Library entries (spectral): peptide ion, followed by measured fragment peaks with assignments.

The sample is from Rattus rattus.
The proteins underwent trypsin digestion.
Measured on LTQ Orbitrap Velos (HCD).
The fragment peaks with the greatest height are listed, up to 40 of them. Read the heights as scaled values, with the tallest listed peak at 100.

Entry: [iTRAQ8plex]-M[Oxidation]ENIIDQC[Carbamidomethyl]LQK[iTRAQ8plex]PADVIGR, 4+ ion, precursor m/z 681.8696
143.101 7
175.119 9 y1+
201.184 16
203.184 10
219.195 12
221.194 8
226.083 8 int. EN-H2O
226.626 8
232.141 11 y2+
244.093 14 int. EN
284.125 8 int. PAD
305.210 14 whole tag
325.659 8
345.225 8 y3+
348.169 12
364.209 8 y7++
382.202 7
383.193 9 int. PADV
390.715 8
404.712 22
444.294 36 y4+
452.245 35 b1+
559.321 10 y5+
580.358 16 y8++
581.288 13 b2+
630.358 8 y6+
631.333 19 b3-CH4SO+
635.875 11 y9-NH3++
695.331 58 b3+
700.930 12 y10++
716.423 8 int. K[iTRAQ8plex]PAD
727.410 100 y7+
744.417 13 b4-CH4SO+
780.420 11 a4+
780.944 7 y11++
781.439 10 y11++ 13C
808.416 49 b4+
836.463 9 y12-NH3++
902.488 13 y13++
921.500 13 b5+
Chance of being right: 99%

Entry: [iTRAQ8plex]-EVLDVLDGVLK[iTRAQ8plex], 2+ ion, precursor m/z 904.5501
129.102 10
130.086 5
139.087 7
141.094 13
143.101 13
145.103 11
147.109 8
149.117 5
159.104 7
161.111 8
163.111 8
169.097 5
183.113 5
185.165 7
187.108 7
187.126 5
201.124 8
201.184 51
203.184 33
205.190 17
213.160 5
215.121 7
219.194 12
221.195 7
229.118 17
233.132 6
272.124 5 int. DGV
286.140 8 int. LDG
304.226 6
305.209 6 whole tag
315.137 6
328.187 12 int. VLD
406.257 12 a1+
434.252 100 b1+
445.120 25
451.315 7 y1+
505.325 11 a2+
533.320 23 b2+
646.406 7 b3+
761.432 32 b4+
Chance of being right: 99%

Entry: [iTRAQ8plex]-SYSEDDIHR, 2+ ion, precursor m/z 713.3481
110.072 100 H immonium
112.087 6 R-NH3 immonium
136.076 16 Y immonium
141.094 6
143.101 6
145.102 5
155.093 12
156.077 8
158.093 16 y1-NH3+
158.118 16
159.104 6
161.111 6
163.112 5
166.062 9
175.120 68 y1+
180.088 7
186.077 7
188.071 9
188.129 7
189.088 7 int. SE-CO
201.185 17
203.184 10
217.083 12 int. SE
223.108 13 int. YS-CO
234.121 5
234.139 6
251.103 6 int. YS
251.151 13 int. IH
252.146 16
277.142 9
278.126 13
295.152 20 y2-NH3+
309.128 5
312.179 9 y2+
332.111 6 int. SED
374.233 10
392.242 6 b1+
425.263 20 y3+
447.137 7 int. SEDD
540.291 7 y4+
Chance of being right: 99%

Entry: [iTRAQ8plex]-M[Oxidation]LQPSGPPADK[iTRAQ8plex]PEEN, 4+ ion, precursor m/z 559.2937
101.071 9 Q immonium
127.087 9
131.118 8
133.061 23 y1+
141.094 7
143.100 8
145.102 7
147.109 7
153.108 11
199.108 18 int. PE-CO
201.184 11
203.184 7
219.194 8
224.103 13 int. PSG-H2O
226.626 24
227.066 13
227.103 31 int. PE
242.114 6 int. PSG
242.150 9 int. LQ
244.093 18 y2-H2O+
262.104 7 y2+
291.681 7
305.210 23 whole tag
315.198 7
356.146 19 int. PEE
381.177 15 int. PPAD
388.249 18
407.240 11
452.245 100 b1+
471.172 8 y4-NH3+
488.199 28 y4+
537.335 7 a2+
565.329 28 b2+
629.391 18 b3-CH4SO+
650.838 7 y9++
693.388 38 b3+
716.423 15 int. PADK[iTRAQ8plex]
771.390 27 y12++
870.496 7 b6-CH4SO+
934.495 9 b6+
Chance of being right: 99%

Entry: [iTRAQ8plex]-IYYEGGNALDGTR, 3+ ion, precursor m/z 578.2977
102.055 10 E immonium
127.050 3
136.076 100 Y immonium
141.094 7
143.101 5
145.103 6
147.109 6
158.092 10 y1-NH3+
169.061 3
172.072 5 int. GN
175.119 17 y1+
198.087 3
201.184 5
203.184 3
229.093 5 int. GGN
254.124 6
258.156 6 y2-H2O+
265.118 4 int. YE-CO
293.114 4 int. YE
299.139 7
300.129 3 int. GGNA
304.226 4
305.209 13 whole tag
315.178 6 y3-H2O+
316.161 3 y3-NH3+
333.188 50 y3+
368.193 5
390.299 10 a1+
411.162 3
418.294 64 b1+
429.088 3
445.120 19
448.215 13 y4+
553.361 11 a2+
561.299 11 y5+
581.357 30 b2+
632.336 5 y6+
716.429 4 a3+
744.421 6 b3+
860.420 8 y9+
Chance of being right: 99%

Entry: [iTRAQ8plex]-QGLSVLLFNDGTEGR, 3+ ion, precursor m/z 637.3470
143.101 7
145.102 9
153.109 7
158.092 23 y1-NH3+
159.113 7
175.119 26 y1+
199.180 10
215.114 12 y2-NH3+
219.194 8
230.077 7 int. ND
232.140 50 y2+
233.164 9
240.134 19
270.109 7
305.208 10 whole tag
326.144 6
336.700 17
361.181 8 y3+
433.268 73 b1+
444.220 9 y4-H2O+
445.120 19
462.233 7 y4+
490.289 65 b2+
501.241 17 y5-H2O+
519.251 91 y5+
575.379 17 a3+
603.372 46 b3+
634.279 18 y6+
662.411 12 a4+
672.394 100 b4-H2O+
690.405 82 b4+
731.292 12 y7-NH3+
748.321 26 y7+
761.477 15 a5+
771.463 38 b5-H2O+
789.474 52 b5+
895.389 31 y8+
902.557 32 b6+
1008.478 10 y9+
1015.638 8 b7+
Chance of being right: 99%